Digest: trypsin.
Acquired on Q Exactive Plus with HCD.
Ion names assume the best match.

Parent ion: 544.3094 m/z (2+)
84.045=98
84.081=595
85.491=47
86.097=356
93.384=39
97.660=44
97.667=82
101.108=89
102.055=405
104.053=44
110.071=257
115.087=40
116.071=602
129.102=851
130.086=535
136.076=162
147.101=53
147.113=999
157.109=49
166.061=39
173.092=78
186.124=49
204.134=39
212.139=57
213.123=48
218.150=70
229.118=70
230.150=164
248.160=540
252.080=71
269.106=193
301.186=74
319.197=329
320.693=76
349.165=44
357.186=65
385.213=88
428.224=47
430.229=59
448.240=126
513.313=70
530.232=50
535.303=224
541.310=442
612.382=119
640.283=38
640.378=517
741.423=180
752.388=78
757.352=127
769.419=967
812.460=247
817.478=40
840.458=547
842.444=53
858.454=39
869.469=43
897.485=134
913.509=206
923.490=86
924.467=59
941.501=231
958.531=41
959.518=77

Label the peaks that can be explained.
147.113: y1 +K, 248.160: y2 +T, 319.197: y3 +A, 448.240: y4 +E, 357.186: b3 +RAQ[Deamidated], 428.224: b4 +A, 541.310: b5 +I, 640.378: b6 +V, 320.693: b6^2, 769.419: b7 +E, 385.213: b7^2, 840.458: b8 +A, 941.501: b9 +T, 129.102: y1-H2O, 130.086: y1-NH3, 230.150: y2-H2O, 301.186: y3-H2O, 430.229: y4-H2O, 752.388: b7-NH3, 923.490: b9-H2O, 513.313: a5, 612.382: a6, 741.423: a7, 812.460: a8, 913.509: a9, 535.303: parent-H2O^2, 173.092: int(AT), 229.118: int(VE), 84.045: Imm-E-H2O, 84.081: Imm-K-NH3, 86.097: Imm-L/I, 101.108: Imm-K, 102.055: Imm-E

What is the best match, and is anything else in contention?
- RAQ[Deamidated]AIVEATK	near certain, 98%